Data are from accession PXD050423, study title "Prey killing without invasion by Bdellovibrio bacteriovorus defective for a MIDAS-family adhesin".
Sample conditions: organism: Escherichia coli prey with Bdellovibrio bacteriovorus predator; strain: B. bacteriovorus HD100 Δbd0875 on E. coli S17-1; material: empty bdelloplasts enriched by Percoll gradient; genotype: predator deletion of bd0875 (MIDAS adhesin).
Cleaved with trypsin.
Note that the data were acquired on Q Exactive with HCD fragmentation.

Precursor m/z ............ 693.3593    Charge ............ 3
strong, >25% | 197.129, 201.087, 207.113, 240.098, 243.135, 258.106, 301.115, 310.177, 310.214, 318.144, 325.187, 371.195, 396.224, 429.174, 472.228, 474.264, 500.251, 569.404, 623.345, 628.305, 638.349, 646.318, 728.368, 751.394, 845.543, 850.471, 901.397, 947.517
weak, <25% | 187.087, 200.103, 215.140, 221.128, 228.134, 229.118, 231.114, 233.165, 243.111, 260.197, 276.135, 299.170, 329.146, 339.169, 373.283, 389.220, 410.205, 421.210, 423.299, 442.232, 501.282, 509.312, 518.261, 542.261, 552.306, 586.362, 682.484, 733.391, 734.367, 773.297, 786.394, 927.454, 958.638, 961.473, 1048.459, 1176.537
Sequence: QFLEQVAEWPVQALEYK
Confidence: high
Could also be: none
PTMs: none; Chemical formula: C98H144N22O28; Share of listed intensity explained: 44%; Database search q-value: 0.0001; Order not fixed by the main ion series: Q1-F2, V6-W9, L14-E15, Y16-K17
Peak assignments: 310.177 y2, 552.306 y4, 623.345 y5, 751.394 y6, 850.471 y7, 947.517 y8, 474.264 y8^2, 276.135 b2, 389.220 b3, 518.261 b4, 646.318 b5, 421.210 y3-H2O, 733.391 y6-H2O, 734.367 y6-NH3, 500.251 b4-H2O, 628.305 b5-H2O, 728.368 b6-NH3, 927.454 b8-H2O, 299.170 int. QVA, 325.187 int. PVQ, 371.195 int. LEQ, 396.224 int. PVQA, 442.232 int. QALE, 509.312 int. PVQAL, 638.349 int. PVQALE